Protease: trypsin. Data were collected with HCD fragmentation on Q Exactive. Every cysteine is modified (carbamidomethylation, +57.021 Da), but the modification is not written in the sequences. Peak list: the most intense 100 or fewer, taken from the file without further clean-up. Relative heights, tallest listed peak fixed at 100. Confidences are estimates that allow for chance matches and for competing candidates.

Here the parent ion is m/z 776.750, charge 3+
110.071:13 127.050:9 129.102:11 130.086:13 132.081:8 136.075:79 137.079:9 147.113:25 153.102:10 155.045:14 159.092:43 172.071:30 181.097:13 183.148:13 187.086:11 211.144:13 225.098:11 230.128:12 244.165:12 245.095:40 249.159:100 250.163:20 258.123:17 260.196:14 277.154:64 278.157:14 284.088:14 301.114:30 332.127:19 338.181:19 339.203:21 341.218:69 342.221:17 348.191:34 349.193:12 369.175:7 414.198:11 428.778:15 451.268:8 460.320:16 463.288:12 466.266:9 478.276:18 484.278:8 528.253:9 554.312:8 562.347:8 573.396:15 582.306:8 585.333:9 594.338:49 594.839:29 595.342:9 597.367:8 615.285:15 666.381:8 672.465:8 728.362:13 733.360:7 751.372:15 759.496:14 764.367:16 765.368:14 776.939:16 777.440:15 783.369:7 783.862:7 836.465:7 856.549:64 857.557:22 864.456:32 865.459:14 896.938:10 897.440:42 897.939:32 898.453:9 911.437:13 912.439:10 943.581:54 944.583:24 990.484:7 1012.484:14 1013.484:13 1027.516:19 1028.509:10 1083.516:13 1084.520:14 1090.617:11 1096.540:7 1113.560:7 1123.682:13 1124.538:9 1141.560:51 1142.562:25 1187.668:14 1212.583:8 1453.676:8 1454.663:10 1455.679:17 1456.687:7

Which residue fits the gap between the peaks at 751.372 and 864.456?
For a gap of 113.084, the match is leucine or isoleucine (L/I), with residue mass 113.084.

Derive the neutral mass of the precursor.
2327.228 Da, from (m/z − 1.00728) × 3.

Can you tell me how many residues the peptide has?
Its length is 21 residues.

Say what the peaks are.
147.113: y1, 260.196: y2, 573.396: y5, 672.465: y6, 759.496: y7, 856.549: y8, 428.778: y8++, 943.581: y9, 1090.617: y10, 1187.668: y11, 594.338: y11++, 172.071: b2, 301.114: b3, 414.198: b4, 751.372: b7, 864.456: b8, 1027.516: b9, 1141.560: b10, 129.102: y1-H2O, 130.086: y1-NH3, 463.288: y9-H2O++, 585.333: y11-H2O++, 155.045: b2-NH3, 284.088: b3-NH3, 733.360: b7-H2O, 1124.538: b10-NH3, 1454.663: b13-H2O, 836.465: a8, 1113.560: a10, 225.098: internal SH, 245.095: internal PM[Oxidation], 249.159: internal LY-CO, 277.154: internal LY, 332.127: internal PM[Oxidation]S, 338.181: internal ISH, 451.268: internal LISH, 484.278: internal PSVLS, 528.253: internal HLYN, 110.071: imm. H, 136.075: imm. Y, 137.079: imm. Y 13C, 250.163: internal LY-CO 13C, 278.157: internal LY 13C, 594.839: y11++ 13C, 595.342: y11++ 13C2, 857.557: y8 13C, 865.459: b8 13C, 944.583: y9 13C, 1142.562: b10 13C, 1455.679: b13-H2O 13C, 1456.687: b13-H2O 13C2

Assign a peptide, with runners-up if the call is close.
GNELISHLYNPM[Oxidation]SPSVLSLIK
Confidence in the match: 99%

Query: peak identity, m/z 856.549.
m/z 856.549 = y8; the last 8 residues (PSVLSLIK), charge 1+.

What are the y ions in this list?
y1, y2, y5, y6, y7, y8, y9, y10 and y11.

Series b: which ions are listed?
b2, b3, b4, b7, b8, b9 and b10.

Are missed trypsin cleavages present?
None.